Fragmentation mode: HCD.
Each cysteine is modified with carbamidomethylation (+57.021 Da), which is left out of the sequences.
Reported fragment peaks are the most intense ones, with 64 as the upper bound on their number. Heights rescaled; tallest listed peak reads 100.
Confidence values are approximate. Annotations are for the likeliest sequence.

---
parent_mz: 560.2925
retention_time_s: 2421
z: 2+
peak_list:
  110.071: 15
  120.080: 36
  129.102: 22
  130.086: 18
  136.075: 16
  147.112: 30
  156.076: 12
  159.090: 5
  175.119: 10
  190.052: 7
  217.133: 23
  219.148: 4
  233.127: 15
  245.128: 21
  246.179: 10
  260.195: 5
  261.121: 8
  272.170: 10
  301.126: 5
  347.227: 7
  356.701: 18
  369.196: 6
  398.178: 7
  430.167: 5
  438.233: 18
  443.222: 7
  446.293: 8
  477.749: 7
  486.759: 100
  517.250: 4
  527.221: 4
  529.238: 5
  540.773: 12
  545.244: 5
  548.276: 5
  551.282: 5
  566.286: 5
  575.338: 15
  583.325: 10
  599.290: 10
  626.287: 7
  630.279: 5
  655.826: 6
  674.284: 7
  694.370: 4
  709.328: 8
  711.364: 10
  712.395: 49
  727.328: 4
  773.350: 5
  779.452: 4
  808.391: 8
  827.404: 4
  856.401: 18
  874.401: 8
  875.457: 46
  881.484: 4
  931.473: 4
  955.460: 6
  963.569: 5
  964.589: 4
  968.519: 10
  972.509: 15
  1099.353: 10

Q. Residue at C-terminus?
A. Lysine, i.e. K.

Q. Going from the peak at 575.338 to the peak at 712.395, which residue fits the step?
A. Taking the difference yields 137.057, in agreement with histidine (H), residue mass 137.059.

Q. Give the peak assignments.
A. {"147.112": "y1 +K", "246.179": "y2 +V", "347.227": "y3 +T", "446.293": "y4 +V", "575.338": "y5 +E", "712.395": "y6 +H", "356.701": "y6++", "875.457": "y7 +Y", "438.233": "y7++", "972.509": "y8 +P", "486.759": "y8++", "245.128": "b2 +FP", "545.244": "b4 +YH", "674.284": "b5 +E", "773.350": "b6 +V", "874.401": "b7 +T", "129.102": "y1-H2O", "130.086": "y1-NH3", "477.749": "y8-H2O++", "856.401": "b7-H2O", "955.460": "b8-H2O", "217.133": "a2", "517.250": "a4", "551.282": "p-H2O++", "233.127": "internal PY-CO", "261.121": "internal PY", "301.126": "internal YH", "398.178": "internal PYH", "430.167": "internal YHE", "527.221": "internal PYHE", "529.238": "internal YHEV", "626.287": "internal PYHEV", "110.071": "Imm-H", "120.080": "Imm-F", "136.075": "Imm-Y"}

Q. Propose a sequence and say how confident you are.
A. FPYHEVTVK (confident)

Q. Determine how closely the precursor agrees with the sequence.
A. Calculated m/z: 560.2953; error: -5.0 ppm.

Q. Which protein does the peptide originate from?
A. Glycogen debranching enzyme (AGL, P35573), residues 1306 to 1314.

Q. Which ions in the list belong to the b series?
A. b2, b4, b5, b6 and b7.